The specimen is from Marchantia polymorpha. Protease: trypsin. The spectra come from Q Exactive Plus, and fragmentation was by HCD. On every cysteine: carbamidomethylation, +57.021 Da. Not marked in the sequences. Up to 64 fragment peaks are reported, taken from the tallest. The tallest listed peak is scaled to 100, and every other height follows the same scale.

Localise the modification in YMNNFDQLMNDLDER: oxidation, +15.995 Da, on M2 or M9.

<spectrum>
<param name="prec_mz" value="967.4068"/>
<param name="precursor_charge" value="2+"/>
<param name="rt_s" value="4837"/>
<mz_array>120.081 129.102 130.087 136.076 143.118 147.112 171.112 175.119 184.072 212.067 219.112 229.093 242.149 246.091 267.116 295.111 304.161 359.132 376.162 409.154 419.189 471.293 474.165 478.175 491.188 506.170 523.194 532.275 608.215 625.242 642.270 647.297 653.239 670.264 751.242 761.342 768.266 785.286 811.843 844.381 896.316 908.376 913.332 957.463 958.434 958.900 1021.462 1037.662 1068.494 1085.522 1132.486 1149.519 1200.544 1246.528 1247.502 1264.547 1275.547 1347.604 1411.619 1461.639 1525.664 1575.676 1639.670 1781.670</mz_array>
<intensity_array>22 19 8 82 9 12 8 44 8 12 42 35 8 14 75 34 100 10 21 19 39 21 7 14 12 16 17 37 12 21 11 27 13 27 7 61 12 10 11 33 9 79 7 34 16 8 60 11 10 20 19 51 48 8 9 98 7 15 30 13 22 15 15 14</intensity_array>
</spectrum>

With the modification on M9 there is a fit to y7+ at 908.376, y8+ at 1021.462 and y10+ at 1264.547; with it on M2 there is not. YMNNFDQLM[+15.9949]NDLDER, modified at M9.

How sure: high
What each peak is: 120.081 imm F; 136.076 imm Y; 175.119 y1+; 229.093 int. NN; 242.149 int. QL; 246.091 int. MN; 267.116 a2+; 295.111 b2+; 304.161 y2+; 376.162 int. NNF; 409.154 b3+; 419.189 y3+; 491.188 int. NNFD; 506.170 b4-NH3+; 523.194 b4+; 532.275 y4+; 642.270 a5+; 647.297 y5+; 653.239 b5-NH3+; 670.264 b5+; 761.342 y6+; 768.266 b6-NH3+; 785.286 b6+; 811.843 y13-NH3++; 844.381 y7-CH4SO+; 896.316 b7-NH3+; 908.376 y7+; 957.463 y8-CH4SO+; 958.900 prec-NH3++; 1021.462 y8+; 1085.522 y9-CH4SO+; 1132.486 y9-NH3+; 1149.519 y9+; 1200.544 y10-CH4SO+; 1246.528 y10-H2O+; 1264.547 y10+; 1411.619 y11+; 1525.664 y12+